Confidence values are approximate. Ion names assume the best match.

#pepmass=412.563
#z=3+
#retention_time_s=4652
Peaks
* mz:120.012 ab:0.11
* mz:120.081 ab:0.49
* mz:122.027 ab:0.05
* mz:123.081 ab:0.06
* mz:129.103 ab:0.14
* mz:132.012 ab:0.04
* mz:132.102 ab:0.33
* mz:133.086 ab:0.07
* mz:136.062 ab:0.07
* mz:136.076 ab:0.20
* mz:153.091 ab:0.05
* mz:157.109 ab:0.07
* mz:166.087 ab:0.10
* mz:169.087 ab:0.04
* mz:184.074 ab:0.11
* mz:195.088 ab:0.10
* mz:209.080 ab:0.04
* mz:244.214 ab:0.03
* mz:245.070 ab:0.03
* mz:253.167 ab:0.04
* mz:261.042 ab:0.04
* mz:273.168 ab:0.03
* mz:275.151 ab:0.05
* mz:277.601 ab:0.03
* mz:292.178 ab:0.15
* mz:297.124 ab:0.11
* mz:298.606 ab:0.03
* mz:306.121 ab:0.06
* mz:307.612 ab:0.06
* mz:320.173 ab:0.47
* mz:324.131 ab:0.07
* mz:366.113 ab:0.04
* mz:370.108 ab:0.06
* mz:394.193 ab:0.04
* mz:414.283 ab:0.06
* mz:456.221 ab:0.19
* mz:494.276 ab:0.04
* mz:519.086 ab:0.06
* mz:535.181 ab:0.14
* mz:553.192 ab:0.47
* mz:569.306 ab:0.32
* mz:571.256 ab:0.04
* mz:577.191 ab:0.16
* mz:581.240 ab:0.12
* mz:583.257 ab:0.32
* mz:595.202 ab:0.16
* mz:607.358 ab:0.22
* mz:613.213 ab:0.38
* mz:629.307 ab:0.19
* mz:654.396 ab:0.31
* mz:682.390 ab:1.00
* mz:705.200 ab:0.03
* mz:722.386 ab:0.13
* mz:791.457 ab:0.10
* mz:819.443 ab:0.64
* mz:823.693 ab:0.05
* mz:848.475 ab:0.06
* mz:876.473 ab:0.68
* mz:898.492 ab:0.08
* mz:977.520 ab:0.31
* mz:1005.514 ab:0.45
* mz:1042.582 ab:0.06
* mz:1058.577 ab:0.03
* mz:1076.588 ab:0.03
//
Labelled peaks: 132.102 is y1 +L | 456.221 is b4 | 569.306 is b5 +L | 682.390 is b6 +I | 819.443 is b7 +H | 876.473 is b8 +G | 1005.514 is b9 +E | 654.396 is a6 | 791.457 is a7 | 848.475 is a8 | 977.520 is a9 | 306.121 is internal HGE-H2O | 324.131 is internal HGE
Proposed sequence: RPSDLIHGEVL (99%)
Molecular formula: C54H90N16O17; Calculated mass: 1234.6670 Da; Share of listed intensity explained: 44%

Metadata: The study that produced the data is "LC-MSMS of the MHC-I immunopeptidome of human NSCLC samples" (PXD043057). organism=Homo sapiens. There was no protease digestion in this experiment. Instrument of acquisition: orbitrap.